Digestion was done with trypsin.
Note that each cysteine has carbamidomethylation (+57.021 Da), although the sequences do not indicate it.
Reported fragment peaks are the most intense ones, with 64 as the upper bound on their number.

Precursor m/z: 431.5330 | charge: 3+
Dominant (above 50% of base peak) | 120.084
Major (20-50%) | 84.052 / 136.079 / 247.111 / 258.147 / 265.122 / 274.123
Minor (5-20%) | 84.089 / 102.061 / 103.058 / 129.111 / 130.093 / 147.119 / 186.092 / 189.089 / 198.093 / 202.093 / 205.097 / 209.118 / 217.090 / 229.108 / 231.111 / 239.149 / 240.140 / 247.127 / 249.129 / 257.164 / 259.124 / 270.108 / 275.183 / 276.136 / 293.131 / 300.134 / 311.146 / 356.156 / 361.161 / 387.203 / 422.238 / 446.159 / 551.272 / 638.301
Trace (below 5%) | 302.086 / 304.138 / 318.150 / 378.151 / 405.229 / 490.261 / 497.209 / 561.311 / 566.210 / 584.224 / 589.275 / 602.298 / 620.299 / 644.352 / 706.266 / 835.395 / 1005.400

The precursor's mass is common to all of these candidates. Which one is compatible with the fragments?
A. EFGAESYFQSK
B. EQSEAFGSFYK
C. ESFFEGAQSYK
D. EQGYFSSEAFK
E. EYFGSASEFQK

E
Matched b and y ions: 0 for A, 0 for B, 1 for C, 0 for D and 6 for E.

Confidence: secure, 99%
Ion assignments: 258.147 y2-NH3+; 265.122 a2+; 276.136 y4++; 311.146 y5-NH3++; 422.238 y3+; 497.209 b4+; 551.272 y4+; 566.210 b5-H2O+; 584.224 b5+; 620.299 y5-H2O+; 638.301 y5+; 835.395 y8-H2O+